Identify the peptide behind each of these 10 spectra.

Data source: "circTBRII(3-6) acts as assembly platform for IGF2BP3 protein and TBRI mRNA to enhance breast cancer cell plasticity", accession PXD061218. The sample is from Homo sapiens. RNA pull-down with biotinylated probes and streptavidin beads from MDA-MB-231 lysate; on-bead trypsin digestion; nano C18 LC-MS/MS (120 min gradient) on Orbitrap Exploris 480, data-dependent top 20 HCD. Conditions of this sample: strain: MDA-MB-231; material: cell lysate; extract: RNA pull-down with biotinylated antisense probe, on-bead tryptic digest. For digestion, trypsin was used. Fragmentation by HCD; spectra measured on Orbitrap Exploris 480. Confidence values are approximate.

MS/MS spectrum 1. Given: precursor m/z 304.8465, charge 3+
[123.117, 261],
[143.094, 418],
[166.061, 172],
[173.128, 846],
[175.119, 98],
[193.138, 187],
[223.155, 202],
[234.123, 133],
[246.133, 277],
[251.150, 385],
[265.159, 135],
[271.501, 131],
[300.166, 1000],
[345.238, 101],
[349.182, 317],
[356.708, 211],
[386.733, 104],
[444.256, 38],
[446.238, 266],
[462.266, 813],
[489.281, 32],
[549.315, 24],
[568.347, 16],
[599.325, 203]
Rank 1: SLLHLSSR
Posterior probability: 0.99
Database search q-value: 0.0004 | Order not fixed by the main ion series: S1-L2
Fragment annotation: 300.166 = y5 2+; 173.128 = a2; 462.266 = y4; 251.150 = internal-LH; 349.182 = y3; 356.708 = y6 2+; 599.325 = y5; 223.155 = internal-LH-CO; 175.119 = y1; 444.256 = y4-H2O

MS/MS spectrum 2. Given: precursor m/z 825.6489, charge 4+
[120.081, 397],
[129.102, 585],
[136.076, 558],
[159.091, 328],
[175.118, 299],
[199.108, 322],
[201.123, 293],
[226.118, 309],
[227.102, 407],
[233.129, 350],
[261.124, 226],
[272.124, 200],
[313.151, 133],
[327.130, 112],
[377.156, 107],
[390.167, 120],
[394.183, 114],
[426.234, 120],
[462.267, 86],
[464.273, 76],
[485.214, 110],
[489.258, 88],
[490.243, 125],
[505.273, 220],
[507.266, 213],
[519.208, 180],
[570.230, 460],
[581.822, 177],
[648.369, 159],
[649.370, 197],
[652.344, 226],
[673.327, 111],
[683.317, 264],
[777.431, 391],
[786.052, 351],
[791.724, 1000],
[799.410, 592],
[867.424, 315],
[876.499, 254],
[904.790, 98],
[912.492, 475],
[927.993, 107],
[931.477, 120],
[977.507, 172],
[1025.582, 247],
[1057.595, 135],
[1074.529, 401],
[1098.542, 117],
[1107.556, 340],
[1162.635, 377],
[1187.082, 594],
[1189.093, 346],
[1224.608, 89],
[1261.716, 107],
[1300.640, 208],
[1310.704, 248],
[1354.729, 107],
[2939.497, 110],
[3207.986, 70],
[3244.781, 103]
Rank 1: EGTGWGLPEPQGNDDNDQKVHLIFFGSSVR
Posterior probability: 0.90
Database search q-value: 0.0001 | Order not fixed by the main ion series: E1-G6, L7-E9, P10-Q11, G12-D14, D15-K19, G26-V29
Fragment annotation: 791.724 = y21 3+; 1187.082 = y21 2+; 799.410 = y7; 912.492 = y8; 570.230 = b6-H2O; 227.102 = internal-PE; 1074.529 = y19 2+; 120.081 = imm. F; 1162.635 = y10; 159.091 = imm. W; 199.108 = internal-PE-CO; 226.118 = internal-PQ; 175.118 = y1; 683.317 = b7-H2O; 1025.582 = y9; 652.344 = y6; 505.273 = y5; 581.822 = y10 2+; 931.477 = y16 2+; 327.130 = b4-H2O; 1261.716 = y11; 904.790 = y24 3+

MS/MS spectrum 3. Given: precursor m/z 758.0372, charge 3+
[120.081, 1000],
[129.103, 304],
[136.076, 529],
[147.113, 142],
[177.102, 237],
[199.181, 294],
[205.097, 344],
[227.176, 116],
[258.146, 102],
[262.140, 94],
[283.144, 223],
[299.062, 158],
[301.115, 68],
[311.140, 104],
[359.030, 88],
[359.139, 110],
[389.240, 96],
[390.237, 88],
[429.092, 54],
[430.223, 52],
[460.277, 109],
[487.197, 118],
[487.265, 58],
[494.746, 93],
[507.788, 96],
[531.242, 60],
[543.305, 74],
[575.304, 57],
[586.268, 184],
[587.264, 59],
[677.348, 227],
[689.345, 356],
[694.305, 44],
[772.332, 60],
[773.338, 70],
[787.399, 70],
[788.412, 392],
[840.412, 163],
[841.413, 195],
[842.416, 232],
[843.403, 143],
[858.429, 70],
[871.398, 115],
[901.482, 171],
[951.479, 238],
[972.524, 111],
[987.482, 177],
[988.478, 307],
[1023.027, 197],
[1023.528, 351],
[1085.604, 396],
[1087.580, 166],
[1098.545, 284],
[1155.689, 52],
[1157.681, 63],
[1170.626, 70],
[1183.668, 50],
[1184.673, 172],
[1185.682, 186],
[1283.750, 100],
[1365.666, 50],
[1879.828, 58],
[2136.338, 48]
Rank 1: GFVPNM[Oxidation]QVEGVFYVNDALEK
Posterior probability: 0.90
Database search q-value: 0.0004 | Order not fixed by the main ion series: G1-F2, V3-V11, L18-E19
Fragment annotation: 120.081 = imm. F; 136.076 = imm. Y; 788.412 = y7; 689.345 = y6; 205.097 = b2; 129.103 = y1-H2O; 1098.545 = y9; 951.479 = y8; 177.102 = a2; 586.268 = internal-PNM[Oxidation]QV; 147.113 = y1; 487.197 = internal-PNM[Oxidation]Q; 359.139 = internal-PNM[Oxidation]; 460.277 = y4; 258.146 = y2-H2O; 389.240 = y3; 301.115 = internal-NDA; 575.304 = y5; 1365.666 = y12-H2O

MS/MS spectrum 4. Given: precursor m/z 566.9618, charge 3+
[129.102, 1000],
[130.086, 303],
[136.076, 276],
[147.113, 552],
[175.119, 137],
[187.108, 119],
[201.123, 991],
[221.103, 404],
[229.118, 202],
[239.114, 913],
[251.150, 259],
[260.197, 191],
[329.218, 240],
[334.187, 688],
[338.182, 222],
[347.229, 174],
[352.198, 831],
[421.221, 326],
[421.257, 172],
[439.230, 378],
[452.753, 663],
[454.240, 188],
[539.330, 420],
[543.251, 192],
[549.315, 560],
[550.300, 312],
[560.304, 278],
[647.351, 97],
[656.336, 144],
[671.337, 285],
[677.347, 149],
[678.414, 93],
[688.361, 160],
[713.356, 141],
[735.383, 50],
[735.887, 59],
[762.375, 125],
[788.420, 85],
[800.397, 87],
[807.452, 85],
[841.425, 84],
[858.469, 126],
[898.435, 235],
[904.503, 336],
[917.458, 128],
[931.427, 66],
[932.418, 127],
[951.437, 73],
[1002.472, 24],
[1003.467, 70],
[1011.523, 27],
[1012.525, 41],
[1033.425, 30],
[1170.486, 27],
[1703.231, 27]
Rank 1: QREELGQGLQGVEQK
Posterior probability: 0.99
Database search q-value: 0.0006 | Order not fixed by the main ion series: Q1-E4, G11-Q14
Fragment annotation: 129.102 = y1-H2O; 147.113 = y1; 421.221 = y8-NH3 2+; 130.086 = y1-NH3; 671.337 = y6-NH3; 560.304 = y5; 898.435 = b8; 543.251 = b4; 688.361 = y6; 656.336 = b5; 713.356 = b6; 858.469 = y8; 841.425 = b7; 1011.523 = b9

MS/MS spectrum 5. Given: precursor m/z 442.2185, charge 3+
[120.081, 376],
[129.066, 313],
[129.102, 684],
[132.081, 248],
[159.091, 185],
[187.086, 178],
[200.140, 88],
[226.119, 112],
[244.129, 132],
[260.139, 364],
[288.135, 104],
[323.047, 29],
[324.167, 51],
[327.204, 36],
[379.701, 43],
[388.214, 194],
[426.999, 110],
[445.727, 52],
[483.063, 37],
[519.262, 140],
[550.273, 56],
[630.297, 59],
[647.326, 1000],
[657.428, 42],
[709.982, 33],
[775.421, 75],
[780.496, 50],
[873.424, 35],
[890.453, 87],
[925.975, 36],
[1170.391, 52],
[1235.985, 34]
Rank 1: TWFDKPNFNR
Posterior probability: 0.99
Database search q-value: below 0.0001 | Order not fixed by the main ion series: T1-W2, N7-R10
Fragment annotation: 647.326 = y5; 120.081 = imm. F; 260.139 = a2; 388.214 = y6 2+; 159.091 = imm. W; 519.262 = y8 2+; 244.129 = internal-DK; 288.135 = b2; 890.453 = y7; 775.421 = y6; 630.297 = y5-NH3; 550.273 = y4; 445.727 = y7 2+; 324.167 = y5 2+; 379.701 = y6-NH3 2+; 873.424 = y7-NH3

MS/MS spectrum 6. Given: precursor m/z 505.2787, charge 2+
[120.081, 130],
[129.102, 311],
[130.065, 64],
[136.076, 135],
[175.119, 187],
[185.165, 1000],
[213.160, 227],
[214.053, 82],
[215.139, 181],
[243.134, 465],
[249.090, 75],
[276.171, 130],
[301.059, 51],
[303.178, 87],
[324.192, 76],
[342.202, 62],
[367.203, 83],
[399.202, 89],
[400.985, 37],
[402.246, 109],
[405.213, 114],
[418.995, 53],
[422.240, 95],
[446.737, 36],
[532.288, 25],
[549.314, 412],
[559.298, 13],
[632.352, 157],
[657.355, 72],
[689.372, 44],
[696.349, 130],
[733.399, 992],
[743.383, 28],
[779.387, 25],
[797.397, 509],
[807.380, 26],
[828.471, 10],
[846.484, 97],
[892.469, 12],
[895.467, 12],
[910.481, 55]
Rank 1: VITM[Oxidation]FVQR
Posterior probability: 0.99
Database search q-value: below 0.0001 | Order not fixed by the main ion series: none
Fragment annotation: 185.165 = a2; 733.399 = y6-CH4SO; 797.397 = y6; 549.314 = y4; 213.160 = b2; 175.119 = y1; 215.139 = internal-IT; 632.352 = y5-CH4SO; 120.081 = imm. F; 696.349 = y5; 402.246 = y3; 846.484 = y7-CH4SO; 399.202 = y6 2+; 303.178 = y2; 367.203 = y6-CH4SO 2+; 249.090 = internal-TM[Oxidation]; 910.481 = y7; 689.372 = b6-H2O; 446.737 = y7-H2O 2+; 532.288 = y4-NH3; 779.387 = y6-H2O; 892.469 = y7-H2O

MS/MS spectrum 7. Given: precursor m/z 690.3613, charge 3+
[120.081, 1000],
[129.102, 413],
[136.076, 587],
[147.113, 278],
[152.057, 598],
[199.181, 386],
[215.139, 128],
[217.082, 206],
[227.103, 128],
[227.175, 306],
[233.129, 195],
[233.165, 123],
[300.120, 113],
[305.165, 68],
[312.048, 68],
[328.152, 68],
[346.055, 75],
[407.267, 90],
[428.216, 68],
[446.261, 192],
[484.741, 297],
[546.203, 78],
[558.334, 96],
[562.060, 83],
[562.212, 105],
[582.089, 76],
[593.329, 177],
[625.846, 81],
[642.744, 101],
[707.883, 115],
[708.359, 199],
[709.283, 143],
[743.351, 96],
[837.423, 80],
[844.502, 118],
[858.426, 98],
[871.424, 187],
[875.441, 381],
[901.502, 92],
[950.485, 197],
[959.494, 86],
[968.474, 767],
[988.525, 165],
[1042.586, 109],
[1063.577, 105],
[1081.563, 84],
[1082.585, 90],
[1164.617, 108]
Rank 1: INKGWEFILPYDGEFIK
Posterior probability: 0.99
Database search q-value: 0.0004 | Order not fixed by the main ion series: I1-F7, G13-E14, F15-I16
Fragment annotation: 120.081 = imm. F; 968.474 = y8; 136.076 = imm. Y; 129.102 = y1-H2O; 199.181 = internal-IL-CO; 875.441 = b7; 227.175 = internal-IL; 484.741 = y8 2+; 147.113 = y1; 708.359 = y6; 871.424 = y7; 593.329 = y5; 988.525 = b8; 709.283 = internal-PYDGEF; 562.212 = internal-PYDGE; 858.426 = b7-NH3; 407.267 = y3; 1081.563 = y9

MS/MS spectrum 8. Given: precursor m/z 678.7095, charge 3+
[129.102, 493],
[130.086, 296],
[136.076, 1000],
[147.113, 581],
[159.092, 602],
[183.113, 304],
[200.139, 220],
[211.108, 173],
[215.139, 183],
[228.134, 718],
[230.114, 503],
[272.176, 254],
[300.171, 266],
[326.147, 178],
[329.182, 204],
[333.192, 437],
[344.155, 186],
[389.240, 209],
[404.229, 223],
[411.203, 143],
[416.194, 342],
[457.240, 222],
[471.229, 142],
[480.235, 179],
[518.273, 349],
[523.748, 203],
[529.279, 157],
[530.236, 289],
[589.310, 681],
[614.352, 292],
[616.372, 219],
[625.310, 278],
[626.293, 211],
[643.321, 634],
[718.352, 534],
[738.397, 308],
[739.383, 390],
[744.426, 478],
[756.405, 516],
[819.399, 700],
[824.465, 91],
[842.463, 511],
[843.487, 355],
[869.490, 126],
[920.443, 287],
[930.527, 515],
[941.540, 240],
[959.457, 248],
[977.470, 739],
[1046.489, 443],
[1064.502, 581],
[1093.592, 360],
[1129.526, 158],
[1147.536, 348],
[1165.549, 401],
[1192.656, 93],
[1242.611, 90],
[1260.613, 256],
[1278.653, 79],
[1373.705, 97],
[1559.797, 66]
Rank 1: VKDSIAVEVYSVQNILEK
Posterior probability: 0.99
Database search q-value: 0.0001 | Order not fixed by the main ion series: V1-A6, V7-E8, N14-I15, L16-E17
Fragment annotation: 136.076 = imm. Y; 147.113 = y1; 930.527 = y8; 842.463 = b8; 129.102 = y1-H2O; 744.426 = y6; 1093.592 = y9; 843.487 = y7; 130.086 = y1-NH3; 614.352 = b6; 300.171 = y5-NH3 2+; 941.540 = b9; 616.372 = y5; 389.240 = y3; 1192.656 = y10

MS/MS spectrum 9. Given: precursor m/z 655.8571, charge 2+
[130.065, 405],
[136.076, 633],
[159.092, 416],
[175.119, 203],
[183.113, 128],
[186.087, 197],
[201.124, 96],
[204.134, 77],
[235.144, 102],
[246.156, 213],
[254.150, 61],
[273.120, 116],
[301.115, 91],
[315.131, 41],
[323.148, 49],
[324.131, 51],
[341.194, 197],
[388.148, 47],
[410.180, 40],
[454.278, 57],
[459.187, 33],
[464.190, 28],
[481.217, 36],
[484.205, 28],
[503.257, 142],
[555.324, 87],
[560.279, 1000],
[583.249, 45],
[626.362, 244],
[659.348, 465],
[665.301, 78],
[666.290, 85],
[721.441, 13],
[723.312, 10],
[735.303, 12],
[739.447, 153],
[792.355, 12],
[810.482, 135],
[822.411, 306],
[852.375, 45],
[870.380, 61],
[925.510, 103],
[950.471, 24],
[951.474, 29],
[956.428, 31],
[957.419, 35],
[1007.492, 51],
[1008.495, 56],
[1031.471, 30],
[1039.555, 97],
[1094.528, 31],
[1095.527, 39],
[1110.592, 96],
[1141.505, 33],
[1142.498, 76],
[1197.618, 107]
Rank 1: ISANDAIATLHGK
Posterior probability: 0.99
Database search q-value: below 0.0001 | Order not fixed by the main ion series: G12-K13
Fragment annotation: 626.362 = y6; 341.194 = y3; 739.447 = y7; 810.482 = y8; 183.113 = b2-H2O; 273.120 = internal-SAN; 1197.618 = y12; 925.510 = y9; 1039.555 = y10; 1110.592 = y11; 201.124 = b2; 301.115 = internal-AND; 555.324 = y5; 204.134 = y2; 254.150 = b3-H2O; 454.278 = y4; 388.148 = internal-SAND; 484.205 = b5-NH3; 721.441 = y7-H2O

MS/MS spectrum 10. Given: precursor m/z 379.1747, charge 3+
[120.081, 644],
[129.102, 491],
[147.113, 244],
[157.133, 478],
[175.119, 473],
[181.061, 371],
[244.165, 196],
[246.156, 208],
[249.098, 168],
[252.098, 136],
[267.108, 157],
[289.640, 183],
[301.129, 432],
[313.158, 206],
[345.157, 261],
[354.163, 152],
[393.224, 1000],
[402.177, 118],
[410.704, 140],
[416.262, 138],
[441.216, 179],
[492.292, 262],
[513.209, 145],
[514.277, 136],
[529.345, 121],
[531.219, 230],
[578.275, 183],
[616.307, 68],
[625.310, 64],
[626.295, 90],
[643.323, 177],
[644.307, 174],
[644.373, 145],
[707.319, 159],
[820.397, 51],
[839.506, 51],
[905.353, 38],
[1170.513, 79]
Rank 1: EDAIEHFM[Oxidation]K
Posterior probability: 0.99
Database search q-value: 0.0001 | Order not fixed by the main ion series: E1-A3, F7-M8
Fragment annotation: 120.081 = imm. F; 129.102 = y1-H2O; 345.157 = y5-H2O 2+; 147.113 = y1; 289.640 = y4 2+; 578.275 = y4; 441.216 = y3; 643.323 = y5-CH4SO; 707.319 = y5; 354.163 = y5 2+; 410.704 = y6 2+; 514.277 = y4-CH4SO; 820.397 = y6